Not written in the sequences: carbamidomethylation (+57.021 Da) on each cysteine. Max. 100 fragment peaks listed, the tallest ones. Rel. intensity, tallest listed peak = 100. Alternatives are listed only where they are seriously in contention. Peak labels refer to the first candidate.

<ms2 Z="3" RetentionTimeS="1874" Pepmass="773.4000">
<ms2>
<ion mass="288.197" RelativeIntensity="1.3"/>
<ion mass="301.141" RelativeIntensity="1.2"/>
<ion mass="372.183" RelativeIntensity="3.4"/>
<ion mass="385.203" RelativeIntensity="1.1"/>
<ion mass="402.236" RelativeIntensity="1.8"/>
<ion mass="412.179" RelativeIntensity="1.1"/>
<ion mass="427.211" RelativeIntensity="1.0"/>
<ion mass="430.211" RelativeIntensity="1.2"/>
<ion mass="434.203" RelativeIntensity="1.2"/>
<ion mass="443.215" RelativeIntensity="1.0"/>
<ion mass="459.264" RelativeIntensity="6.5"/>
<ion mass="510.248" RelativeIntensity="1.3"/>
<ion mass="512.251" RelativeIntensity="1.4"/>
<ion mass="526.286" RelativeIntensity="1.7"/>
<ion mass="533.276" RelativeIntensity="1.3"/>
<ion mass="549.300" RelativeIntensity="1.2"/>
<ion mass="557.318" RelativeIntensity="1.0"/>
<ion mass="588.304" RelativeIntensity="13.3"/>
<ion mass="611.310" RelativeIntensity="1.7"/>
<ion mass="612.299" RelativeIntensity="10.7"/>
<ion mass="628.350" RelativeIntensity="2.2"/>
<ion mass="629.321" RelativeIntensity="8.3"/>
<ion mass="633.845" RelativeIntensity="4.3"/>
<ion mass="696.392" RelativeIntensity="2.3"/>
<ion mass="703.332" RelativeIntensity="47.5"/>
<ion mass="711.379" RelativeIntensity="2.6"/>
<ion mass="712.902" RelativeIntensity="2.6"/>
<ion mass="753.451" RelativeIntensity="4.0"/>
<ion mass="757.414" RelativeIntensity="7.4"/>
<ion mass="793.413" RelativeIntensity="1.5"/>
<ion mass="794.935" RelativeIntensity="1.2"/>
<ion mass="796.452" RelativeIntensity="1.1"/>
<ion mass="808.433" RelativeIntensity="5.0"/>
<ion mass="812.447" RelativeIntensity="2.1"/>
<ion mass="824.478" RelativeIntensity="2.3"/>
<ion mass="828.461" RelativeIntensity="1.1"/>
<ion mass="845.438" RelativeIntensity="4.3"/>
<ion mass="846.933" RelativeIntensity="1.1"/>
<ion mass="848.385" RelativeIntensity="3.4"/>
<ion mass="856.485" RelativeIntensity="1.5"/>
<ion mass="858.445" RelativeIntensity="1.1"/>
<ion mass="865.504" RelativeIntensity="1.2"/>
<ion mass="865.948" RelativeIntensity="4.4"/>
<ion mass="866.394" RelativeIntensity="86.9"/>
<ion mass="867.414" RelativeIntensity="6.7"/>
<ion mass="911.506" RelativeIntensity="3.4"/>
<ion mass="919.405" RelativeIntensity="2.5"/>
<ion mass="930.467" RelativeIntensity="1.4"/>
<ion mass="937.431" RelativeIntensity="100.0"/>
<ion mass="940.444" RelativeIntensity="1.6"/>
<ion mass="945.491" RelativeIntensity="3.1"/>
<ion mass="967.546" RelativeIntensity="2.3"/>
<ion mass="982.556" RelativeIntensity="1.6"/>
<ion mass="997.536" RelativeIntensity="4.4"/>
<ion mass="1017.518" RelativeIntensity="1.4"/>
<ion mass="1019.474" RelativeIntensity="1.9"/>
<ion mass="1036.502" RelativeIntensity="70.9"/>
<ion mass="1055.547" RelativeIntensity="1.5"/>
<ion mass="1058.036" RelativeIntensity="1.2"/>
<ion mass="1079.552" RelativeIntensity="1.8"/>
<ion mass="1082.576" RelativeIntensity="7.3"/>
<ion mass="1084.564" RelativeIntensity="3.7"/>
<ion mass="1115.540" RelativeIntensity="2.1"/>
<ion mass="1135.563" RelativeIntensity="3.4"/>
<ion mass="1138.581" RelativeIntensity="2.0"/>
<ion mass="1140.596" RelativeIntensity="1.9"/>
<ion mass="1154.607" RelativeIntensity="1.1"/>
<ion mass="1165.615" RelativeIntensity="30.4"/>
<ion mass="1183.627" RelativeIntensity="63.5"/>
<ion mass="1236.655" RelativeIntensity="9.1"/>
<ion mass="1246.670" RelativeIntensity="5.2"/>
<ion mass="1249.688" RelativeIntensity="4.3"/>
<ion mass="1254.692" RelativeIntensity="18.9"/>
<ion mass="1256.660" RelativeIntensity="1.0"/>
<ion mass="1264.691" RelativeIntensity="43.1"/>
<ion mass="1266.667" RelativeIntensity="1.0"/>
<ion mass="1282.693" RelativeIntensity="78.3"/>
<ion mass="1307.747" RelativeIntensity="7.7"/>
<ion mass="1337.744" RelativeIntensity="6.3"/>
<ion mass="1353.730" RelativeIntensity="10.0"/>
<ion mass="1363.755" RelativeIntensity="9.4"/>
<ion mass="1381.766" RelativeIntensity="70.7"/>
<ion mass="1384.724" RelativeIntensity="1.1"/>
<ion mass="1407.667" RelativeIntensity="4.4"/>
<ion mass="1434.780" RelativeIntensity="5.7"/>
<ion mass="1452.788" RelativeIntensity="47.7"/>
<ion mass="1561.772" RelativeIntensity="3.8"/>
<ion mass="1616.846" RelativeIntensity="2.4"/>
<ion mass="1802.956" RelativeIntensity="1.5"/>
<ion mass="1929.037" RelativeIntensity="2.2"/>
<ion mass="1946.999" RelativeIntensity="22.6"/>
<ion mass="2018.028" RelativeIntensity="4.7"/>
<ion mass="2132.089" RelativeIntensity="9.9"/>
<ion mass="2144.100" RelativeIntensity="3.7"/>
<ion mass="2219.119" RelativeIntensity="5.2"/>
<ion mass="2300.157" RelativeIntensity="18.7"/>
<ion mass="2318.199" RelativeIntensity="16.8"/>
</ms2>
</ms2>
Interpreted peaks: 288.20 y2; 402.24 y3; 459.26 y4; 588.30 y5; 703.33 y6; 866.39 y7; 937.43 y8; 1036.50 y9; 1135.56 y10; 1561.77 y14; 845.44 y15^2; 1802.96 y16; 945.49 y17^2; 1947.00 y18; 2018.03 y19; 2132.09 y20; 2219.12 y21; 372.18 b4; 629.32 b7; 757.41 b8; 967.55 b10; 1082.58 b11; 1183.63 b12; 1282.69 b13; 1381.77 b14; 1452.79 b15; 808.43 b16^2; 865.95 b17^2; 930.47 b18^2; 2144.10 b21; 848.39 y7-H2O; 919.41 y8-H2O; 1019.47 y9-NH3; 510.25 y9-NH3^2; 1058.04 y20-NH3^2; 412.18 b5-NH3; 611.31 b7-H2O; 612.30 b7-NH3; 533.28 b11-NH3^2; 1165.62 b12-H2O; 1264.69 b13-H2O; 1363.76 b14-H2O; 1434.78 b15-H2O; 1254.69 a13; 526.29 int PLDTV
Match: VSNAGSLKPLDTVVAYDEGNLR
Chance of being right: 99%
Molecular formula: C100H164N28O35 | Calculated mass: 2317.1914 Da | Error: -5.7 ppm | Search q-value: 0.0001 | Protein: NAD(P)-binding protein (PDIGIT_LOCUS2719, A0A9W4XR56) | Taxon: Periconia digitata | Termini: one end was not made by the enzyme

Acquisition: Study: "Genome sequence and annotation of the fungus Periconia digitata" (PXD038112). The origin of the sample is Periconia digitata. Recorded for this sample: strain: Y3 (CNCM I-4278); material: mycelium. Digestion: trypsin. Instrument = timsTOF Pro.